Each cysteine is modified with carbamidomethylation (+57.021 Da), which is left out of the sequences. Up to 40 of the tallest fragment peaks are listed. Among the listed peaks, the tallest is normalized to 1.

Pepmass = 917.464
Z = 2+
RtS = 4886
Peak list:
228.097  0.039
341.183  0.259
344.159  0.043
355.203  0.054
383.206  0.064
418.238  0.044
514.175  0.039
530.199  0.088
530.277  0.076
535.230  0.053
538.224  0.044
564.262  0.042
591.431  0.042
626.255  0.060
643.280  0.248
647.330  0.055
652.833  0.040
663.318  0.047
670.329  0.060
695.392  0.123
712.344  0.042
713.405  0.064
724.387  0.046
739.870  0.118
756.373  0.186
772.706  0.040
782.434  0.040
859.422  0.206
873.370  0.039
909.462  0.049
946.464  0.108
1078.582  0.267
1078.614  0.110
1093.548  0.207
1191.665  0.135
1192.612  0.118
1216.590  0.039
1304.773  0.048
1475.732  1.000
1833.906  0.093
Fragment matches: 859.422 -> y7, 946.464 -> y8 +S, 1093.548 -> y9 +F, 1192.612 -> y10 +V, 1475.732 -> y12 +PW, 228.097 -> b3-18, 341.183 -> b4-18, 383.206 -> PWV internal, 530.277 -> PWVF internal
ID: ASSIPWVFSPDLDFPR
Estimated confidence: 0.90
Intensity explained: 46%
Bonds covered: 5 of 15
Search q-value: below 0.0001
Precursor neutral mass: 1832.913 Da
Probable co-eluting peptide: DNWNILPSLSYIGVSR, 2+, precursor 917.48. Ions: 418.238 -> y4, 530.199 -> b4, 643.280 -> b5, 756.373 -> b6

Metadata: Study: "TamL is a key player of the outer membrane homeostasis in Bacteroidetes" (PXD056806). In terms of species, the sample is from Flavobacterium johnsoniae. Conditions of this sample: medium: CYE medium. Protease: trypsin. Which instrument? timsTOF Pro.